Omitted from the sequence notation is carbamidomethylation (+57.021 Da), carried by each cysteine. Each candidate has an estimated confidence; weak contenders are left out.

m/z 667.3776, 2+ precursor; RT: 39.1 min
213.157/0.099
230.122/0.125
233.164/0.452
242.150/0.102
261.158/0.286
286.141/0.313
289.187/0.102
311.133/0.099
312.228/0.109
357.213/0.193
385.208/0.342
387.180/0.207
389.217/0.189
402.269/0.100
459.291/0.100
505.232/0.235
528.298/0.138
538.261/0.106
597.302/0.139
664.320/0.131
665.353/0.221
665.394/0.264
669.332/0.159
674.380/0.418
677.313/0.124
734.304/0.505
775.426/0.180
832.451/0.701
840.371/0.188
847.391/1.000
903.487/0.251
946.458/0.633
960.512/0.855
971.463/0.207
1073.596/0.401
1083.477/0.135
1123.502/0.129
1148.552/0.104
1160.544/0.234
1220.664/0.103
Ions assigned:
233.16: a2+
242.15: int(LGA)
261.16: b2+
289.19: y3+
389.22: int(FLGA)
402.27: y4+
459.29: y5+
528.30: y13-H2O++
674.38: y8+
775.43: y9+
832.45: y10+
903.49: y11+
960.51: y12+
1073.60: y13+
1220.66: y14+
Plausible peptides:
1) IFLGAGTGSAGLAAK (secure, 99%)
Molecular formula: C60H100N16O18 | Share of listed intensity explained: 42% | Bond coverage: 10 of 14 | Neutral mass: 1332.741 Da | Residues whose order the peaks leave open: G8-A10, A13-K15
Probably co-isolated: GIDVVLNDESNR/2 at m/z 665.83, with b3+ 286.14, b4+ 385.21, y4+ 505.23, y6+ 734.30, y7+ 847.39, y8+ 946.46, y10+ 1160.54

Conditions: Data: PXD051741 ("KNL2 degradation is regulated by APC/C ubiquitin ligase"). Sample source (organism): Arabidopsis thaliana. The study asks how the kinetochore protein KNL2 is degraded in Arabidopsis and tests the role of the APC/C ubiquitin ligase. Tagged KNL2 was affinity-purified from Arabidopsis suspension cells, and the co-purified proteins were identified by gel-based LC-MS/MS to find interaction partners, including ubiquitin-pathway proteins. Sample conditions: extract: IgG bead affinity purification, in-gel tryptic digest. The proteins underwent trypsin digestion. Data acquired on maXis.